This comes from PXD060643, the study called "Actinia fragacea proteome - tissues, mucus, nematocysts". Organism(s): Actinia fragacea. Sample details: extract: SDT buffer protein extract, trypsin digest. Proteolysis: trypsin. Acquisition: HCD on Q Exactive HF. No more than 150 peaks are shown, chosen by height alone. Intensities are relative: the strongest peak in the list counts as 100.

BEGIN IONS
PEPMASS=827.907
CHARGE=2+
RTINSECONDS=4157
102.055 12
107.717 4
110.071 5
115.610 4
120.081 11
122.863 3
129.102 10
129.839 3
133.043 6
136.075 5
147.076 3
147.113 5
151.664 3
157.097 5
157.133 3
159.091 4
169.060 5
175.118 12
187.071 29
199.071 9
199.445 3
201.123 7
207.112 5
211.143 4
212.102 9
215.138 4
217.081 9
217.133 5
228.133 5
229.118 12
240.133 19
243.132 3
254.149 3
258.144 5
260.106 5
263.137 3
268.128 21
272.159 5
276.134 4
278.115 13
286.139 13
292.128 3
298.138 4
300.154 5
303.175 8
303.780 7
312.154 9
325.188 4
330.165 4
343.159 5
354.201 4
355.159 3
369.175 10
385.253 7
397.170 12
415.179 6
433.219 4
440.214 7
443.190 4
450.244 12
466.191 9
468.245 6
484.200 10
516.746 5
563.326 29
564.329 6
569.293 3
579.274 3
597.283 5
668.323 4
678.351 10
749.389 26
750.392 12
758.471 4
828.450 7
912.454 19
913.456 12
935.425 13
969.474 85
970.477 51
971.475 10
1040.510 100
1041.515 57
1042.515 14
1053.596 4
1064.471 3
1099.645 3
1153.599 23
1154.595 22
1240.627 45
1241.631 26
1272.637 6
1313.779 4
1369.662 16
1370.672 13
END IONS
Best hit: EGVESLAGYADIFQR
ID confidence: near certain
Calculated mass: 1653.7999 Da; Share of listed intensity explained: 77%; Backbone bonds with an ion: 13 of 14; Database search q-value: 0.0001; Precursor neutral mass: 1653.799 Da
Assignments:
175.118	y1
303.175	y2
450.244	y3
563.326	y4
678.351	y5
749.389	y6
912.454	y7
969.474	y8
1040.510	y9
1153.599	y10
1240.627	y11
1369.662	y12
187.071	b2
286.139	b3
415.179	b4
433.219	y3-NH3
169.060	b2-H2O
268.128	b3-H2O
397.170	b4-H2O
484.200	b5-H2O
597.283	b6-H2O
668.323	b7-H2O
102.055	a1
258.144	a3
129.102	internal GV-CO
157.097	internal GV
199.071	internal ES-H2O
201.123	internal SL
217.081	internal ES
229.118	internal VE
254.149	internal SLA-H2O
272.159	internal SLA
276.134	internal FQ
292.128	internal AGY
300.154	internal ADI
312.154	internal ESL-H2O
330.165	internal ESL
120.081	imm(F)
136.075	imm(Y)
564.329	y4 13C
750.392	y6 13C
913.456	y7 13C
970.477	y8 13C
971.475	y8 13C2
1041.515	y9 13C
1042.515	y9 13C2
1154.595	y10 13C
1241.631	y11 13C
1370.672	y12 13C